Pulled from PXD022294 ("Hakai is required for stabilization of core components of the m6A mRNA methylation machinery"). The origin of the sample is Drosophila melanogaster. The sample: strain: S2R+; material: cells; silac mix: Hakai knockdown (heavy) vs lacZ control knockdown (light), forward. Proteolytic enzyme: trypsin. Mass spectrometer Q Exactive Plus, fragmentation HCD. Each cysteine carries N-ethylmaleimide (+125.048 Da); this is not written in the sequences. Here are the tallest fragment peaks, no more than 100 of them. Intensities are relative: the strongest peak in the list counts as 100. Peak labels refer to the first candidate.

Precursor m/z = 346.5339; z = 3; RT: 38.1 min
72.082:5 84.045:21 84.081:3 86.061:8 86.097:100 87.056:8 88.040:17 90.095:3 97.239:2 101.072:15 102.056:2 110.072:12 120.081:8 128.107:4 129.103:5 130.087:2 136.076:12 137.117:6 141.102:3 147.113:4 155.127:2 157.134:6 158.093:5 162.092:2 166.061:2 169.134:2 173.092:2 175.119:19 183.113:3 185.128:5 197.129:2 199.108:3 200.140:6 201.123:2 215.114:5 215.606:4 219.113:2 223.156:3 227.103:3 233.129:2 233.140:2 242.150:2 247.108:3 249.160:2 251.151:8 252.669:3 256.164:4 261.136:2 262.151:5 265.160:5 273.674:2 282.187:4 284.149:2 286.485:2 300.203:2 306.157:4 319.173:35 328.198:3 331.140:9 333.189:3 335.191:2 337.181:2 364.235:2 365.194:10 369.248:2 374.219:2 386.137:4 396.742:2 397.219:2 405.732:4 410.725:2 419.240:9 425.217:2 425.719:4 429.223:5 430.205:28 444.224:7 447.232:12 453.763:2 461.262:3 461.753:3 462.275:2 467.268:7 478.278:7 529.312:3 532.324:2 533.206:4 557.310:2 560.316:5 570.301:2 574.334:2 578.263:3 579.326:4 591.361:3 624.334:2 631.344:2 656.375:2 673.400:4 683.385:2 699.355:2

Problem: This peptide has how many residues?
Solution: The peptide has 9 residues.

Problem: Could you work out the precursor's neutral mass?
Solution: 1036.580 Da, obtained as 3 × (m/z − 1.00728).

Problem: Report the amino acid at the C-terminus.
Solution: R = arginine.

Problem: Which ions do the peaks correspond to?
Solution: 175.119 (y1), 262.151 (y2), 319.173 (y3), 447.232 (y4), 560.316 (y5), 673.400 (y6), 405.732 (y7++), 462.275 (y8++), 365.194 (b3), 478.278 (b4), 591.361 (b5), 158.093 (y1-NH3), 429.223 (y4-H2O), 430.205 (y4-NH3), 215.114 (y4-H2O++), 215.606 (y4-NH3++), 656.375 (y6-NH3), 328.198 (y6-H2O++), 397.219 (y7-NH3++), 453.763 (y8-NH3++), 574.334 (b5-NH3), 87.056 (a1), 200.140 (a2), 223.156 (LH-CO internal), 242.150 (LQ internal), 251.151 (LH internal), 364.235 (LHI internal), 84.045 (imm(Q-NH3)), 86.097 (imm(L/I)), 101.072 (imm(Q)), 110.072 (imm(H))

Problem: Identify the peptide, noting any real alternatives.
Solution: NLHILQGSR
Reliability: 99%

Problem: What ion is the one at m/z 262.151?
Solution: The ion y2 gives the peak at m/z 262.151; it corresponds to the last 2 residues (SR), charge 1+.

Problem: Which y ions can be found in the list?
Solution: y1, y2, y3, y4, y5, y6, y7 and y8.

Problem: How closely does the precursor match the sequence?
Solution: Calculated m/z 346.5332 implies an error of +2.0 ppm.